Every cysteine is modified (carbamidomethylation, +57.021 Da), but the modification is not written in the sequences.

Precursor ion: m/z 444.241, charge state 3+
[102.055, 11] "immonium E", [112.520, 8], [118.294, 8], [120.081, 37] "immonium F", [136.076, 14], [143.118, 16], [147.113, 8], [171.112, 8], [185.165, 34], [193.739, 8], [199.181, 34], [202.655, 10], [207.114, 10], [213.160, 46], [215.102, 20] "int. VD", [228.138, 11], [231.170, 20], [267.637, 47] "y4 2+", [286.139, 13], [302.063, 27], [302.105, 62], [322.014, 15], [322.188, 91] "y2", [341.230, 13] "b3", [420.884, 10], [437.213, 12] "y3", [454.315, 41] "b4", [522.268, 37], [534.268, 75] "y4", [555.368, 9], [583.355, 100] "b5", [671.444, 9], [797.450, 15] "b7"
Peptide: RALLEVDPDFR
Estimated probability: 99%
Modifications: none; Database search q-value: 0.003; Precursor neutral mass: 1329.701 Da; Order not shown by the fragments: R1-L3, V6-D7, F10-R11

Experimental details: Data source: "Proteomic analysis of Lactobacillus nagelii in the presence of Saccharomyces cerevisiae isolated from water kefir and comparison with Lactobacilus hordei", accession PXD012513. Conditions of this sample: organism: Liquorilactobacillus hordei; strain: TMW 1.1822; material: whole culture cells; treatment: none (single culture); time: 10 hour; medium: water kefir medium. Digestion: trypsin. Spectra were recorded on Q Exactive HF using HCD fragmentation.